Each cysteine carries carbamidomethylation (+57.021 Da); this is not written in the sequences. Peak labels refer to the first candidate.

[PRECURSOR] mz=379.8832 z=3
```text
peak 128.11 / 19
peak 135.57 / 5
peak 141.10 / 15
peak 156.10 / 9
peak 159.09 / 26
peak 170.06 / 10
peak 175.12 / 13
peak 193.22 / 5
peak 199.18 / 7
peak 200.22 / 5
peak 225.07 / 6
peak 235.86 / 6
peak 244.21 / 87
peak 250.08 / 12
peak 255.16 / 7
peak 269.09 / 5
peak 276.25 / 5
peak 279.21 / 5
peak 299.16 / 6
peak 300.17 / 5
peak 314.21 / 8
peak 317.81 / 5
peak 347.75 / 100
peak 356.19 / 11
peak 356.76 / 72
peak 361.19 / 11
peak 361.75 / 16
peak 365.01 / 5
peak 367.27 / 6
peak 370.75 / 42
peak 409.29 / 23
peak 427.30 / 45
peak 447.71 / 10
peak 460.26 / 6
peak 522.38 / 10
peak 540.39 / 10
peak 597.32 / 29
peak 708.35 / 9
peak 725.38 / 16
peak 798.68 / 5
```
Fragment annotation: 159.09: imm(W) | 175.12: y1 | 199.18: a2 | 299.16: y4(2+) | 361.19: y2 | 447.71: y6-17(2+) | 460.26: y3 | 597.32: y4 | 708.35: y5-17 | 725.38: y5
Peptide: ILWQHVWR (secure)
Precursor error: +3.0 ppm | Bonds covered: 5 of 7 | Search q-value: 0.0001 | Order not fixed by the main ion series: I1-W3

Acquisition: The sample was taken from Arabidopsis thaliana. Enzyme: trypsin. MS instrument: Orbitrap Exploris 480 | fragmentation: HCD.